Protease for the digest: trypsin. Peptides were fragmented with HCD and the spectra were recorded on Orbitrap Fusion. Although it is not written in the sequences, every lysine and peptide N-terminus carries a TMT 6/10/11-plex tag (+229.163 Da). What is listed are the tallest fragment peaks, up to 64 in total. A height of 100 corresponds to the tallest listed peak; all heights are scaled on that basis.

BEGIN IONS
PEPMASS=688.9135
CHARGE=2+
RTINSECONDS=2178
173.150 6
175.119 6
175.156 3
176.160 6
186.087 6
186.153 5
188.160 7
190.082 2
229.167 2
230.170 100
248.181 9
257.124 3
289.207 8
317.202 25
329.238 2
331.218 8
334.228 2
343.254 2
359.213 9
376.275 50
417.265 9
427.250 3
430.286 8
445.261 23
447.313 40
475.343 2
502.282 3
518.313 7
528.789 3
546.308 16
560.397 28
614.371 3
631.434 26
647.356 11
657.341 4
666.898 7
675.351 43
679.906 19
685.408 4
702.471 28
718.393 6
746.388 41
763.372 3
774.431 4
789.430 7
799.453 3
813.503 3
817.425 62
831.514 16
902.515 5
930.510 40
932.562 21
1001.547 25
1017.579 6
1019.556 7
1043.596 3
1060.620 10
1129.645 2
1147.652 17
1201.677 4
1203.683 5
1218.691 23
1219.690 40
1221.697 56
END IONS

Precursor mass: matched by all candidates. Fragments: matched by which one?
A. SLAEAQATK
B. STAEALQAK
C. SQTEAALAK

SQTEAALAK (C).

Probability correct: 0.99
What each peak is: 376.275 y1, 447.313 y2, 560.397 y3, 631.434 y4, 702.471 y5, 831.514 y6, 932.562 y7, 1060.620 y8, 317.202 b1, 445.261 b2, 546.308 b3, 675.351 b4, 746.388 b5, 817.425 b6, 930.510 b7, 1001.547 b8, 430.286 y2-NH3, 813.503 y6-H2O, 1043.596 y8-NH3, 427.250 b2-H2O, 657.341 b4-H2O, 289.207 a1, 417.265 a2, 518.313 a3, 647.356 a4, 718.393 a5, 789.430 a6, 902.515 a7, 679.906 precursor-H2O(2+), 230.170 whole tag